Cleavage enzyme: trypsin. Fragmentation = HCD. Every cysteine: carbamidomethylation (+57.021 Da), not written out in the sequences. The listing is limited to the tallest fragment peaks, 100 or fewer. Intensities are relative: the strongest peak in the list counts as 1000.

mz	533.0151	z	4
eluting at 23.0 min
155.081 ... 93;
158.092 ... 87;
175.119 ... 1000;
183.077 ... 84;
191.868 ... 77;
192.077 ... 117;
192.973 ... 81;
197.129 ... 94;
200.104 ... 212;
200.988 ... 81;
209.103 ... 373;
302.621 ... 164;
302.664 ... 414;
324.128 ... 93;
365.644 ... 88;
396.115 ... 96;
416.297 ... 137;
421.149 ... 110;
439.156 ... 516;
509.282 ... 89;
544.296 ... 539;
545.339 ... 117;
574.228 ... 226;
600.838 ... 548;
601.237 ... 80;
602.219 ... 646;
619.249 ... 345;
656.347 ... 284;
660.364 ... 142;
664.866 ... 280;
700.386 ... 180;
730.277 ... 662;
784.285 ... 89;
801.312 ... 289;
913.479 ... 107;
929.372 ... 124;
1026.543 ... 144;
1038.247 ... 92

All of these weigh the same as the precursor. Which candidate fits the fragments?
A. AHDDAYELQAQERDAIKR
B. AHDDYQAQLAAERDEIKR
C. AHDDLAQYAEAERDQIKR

It is B, AHDDYQAQLAAERDEIKR.

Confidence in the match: 99%
Peak identities: 175.119 y1 | 416.297 y3 | 545.339 y4 | 660.364 y5 | 544.296 y9++ | 600.838 y10++ | 664.866 y11++ | 700.386 y12++ | 209.103 b2 | 324.128 b3 | 439.156 b4 | 602.219 b5 | 730.277 b6 | 365.644 b6++ | 801.312 b7 | 929.372 b8 | 158.092 y1-NH3 | 656.347 y11-NH3++ | 421.149 b4-H2O | 784.285 b7-NH3 | 574.228 a5 | 200.104 int QA